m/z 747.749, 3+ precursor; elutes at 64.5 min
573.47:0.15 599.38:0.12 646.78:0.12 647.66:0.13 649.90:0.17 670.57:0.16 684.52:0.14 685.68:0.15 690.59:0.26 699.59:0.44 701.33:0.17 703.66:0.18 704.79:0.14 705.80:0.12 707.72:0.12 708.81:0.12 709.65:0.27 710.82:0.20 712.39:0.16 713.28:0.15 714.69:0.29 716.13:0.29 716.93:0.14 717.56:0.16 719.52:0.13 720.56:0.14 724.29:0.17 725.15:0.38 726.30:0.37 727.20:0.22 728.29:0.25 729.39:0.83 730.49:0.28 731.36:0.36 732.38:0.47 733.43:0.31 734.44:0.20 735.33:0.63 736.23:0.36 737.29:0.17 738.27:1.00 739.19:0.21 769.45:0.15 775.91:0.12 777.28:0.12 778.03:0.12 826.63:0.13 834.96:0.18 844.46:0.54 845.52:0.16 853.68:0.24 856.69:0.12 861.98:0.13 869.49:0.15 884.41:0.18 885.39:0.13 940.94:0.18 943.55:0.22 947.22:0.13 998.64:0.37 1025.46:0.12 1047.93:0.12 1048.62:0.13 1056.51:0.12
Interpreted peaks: 573.47 [y5] | 844.46 [y8 +VGD] | 943.55 [y9 +V] | 649.90 [b12^2] | 699.59 [b13^2 +V] | 834.96 [b16^2 +VGD] | 998.64 [b19^2 +VID] | 1056.51 [b10 or y10] | 845.52 [y8 13C]
Best match: N[Deamidated]GKISNIKAEELVVGDVIDVK
Confidence: 80%
Next best: NGKISN[Deamidated]IKAEELVVGDVIDVK - 5%
The peaks do not settle the modification site.
Precursor neutral mass: 2240.225 Da

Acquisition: Sample source (organism): Magallana gigas. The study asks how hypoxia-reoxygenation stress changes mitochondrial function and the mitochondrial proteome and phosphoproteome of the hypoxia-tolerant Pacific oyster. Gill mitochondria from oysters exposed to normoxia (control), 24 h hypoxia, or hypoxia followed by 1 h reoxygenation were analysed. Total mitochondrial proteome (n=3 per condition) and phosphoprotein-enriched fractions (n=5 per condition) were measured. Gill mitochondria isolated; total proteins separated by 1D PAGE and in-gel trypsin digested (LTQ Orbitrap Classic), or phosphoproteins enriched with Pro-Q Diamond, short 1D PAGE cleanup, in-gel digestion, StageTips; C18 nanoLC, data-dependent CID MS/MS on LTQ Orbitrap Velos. Recorded for this sample: material: gill mitochondria. Digestion of the proteins employed trypsin. Spectra were acquired by CID fragmentation. Expect fragment mass errors of up to 0.5 m/z.